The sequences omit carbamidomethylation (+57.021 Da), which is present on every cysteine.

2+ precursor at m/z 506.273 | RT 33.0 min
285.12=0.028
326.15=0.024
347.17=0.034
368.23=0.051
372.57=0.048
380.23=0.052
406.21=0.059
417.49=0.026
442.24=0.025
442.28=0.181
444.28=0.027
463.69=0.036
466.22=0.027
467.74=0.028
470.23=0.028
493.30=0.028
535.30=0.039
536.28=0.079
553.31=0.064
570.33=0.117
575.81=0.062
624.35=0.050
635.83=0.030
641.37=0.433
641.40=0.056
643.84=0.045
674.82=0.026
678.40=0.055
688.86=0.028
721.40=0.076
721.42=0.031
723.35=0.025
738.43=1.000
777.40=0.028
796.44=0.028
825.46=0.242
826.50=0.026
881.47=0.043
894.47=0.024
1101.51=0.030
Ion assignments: y4 = 442.28, y5 +Q = 570.33, y6 +A = 641.37, y7 +P = 738.43, y8 +S = 825.46, y3-NH3 = 368.23, y5-NH3 = 553.31, y6-NH3 = 624.35, y7-NH3 = 721.40
Candidate sequences:
  WSPAQGPIR | almost certain, 99%
Order not fixed by the main ion series: G6-R9

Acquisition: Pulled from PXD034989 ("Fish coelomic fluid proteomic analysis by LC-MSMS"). The proteins were cleaved with trypsin. Instrument | timsTOF Pro.